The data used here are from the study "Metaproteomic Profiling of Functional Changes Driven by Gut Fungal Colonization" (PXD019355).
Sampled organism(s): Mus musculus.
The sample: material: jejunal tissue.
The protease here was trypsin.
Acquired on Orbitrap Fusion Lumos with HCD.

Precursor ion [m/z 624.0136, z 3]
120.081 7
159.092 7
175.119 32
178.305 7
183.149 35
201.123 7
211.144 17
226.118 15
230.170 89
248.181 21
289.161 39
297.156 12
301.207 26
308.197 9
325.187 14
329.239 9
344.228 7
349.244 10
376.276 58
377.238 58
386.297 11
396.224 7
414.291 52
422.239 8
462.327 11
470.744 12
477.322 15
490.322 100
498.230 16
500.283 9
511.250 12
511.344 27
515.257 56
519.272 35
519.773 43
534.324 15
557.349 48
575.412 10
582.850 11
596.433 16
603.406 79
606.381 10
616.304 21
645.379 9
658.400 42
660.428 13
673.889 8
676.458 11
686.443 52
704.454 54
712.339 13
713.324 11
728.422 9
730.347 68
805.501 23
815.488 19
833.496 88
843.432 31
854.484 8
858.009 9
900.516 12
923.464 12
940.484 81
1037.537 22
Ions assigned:
120.08	Imm-F
175.12	y(1)
183.15	PL-CO internal
211.14	PL internal
230.17	intact tag
289.16	y(2)
308.20	PPL internal
325.19	PLN internal
349.24	a(1)
377.24	b(1)
422.24	PPLN internal
462.33	a(2)
470.74	y(8)(2+)
490.32	b(2)
498.23	y(4)-NH3
515.26	y(4)
519.27	y(9)(2+)
519.77	y(9)(2+) M+1
575.41	a(3)
603.41	b(3)
616.30	y(5)
676.46	a(4)
686.44	b(4)-H2O
704.45	b(4)
712.34	y(6)-H2O
713.32	y(6)-NH3
730.35	y(6)
805.50	a(5)
815.49	b(5)-H2O
833.50	b(5)
843.43	y(7)
923.46	y(8)-NH3
940.48	y(8)
1037.54	y(9)
Proposed sequence: (+229.16)-FLLTEPPLNTPENR (near certain)
Monoisotopic mass: 1869.0199 Da; Backbone bonds with an ion: 12 of 13; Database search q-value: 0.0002; Peptide ends: one end was not made by the enzyme; Order not fixed by the main ion series: P11-E12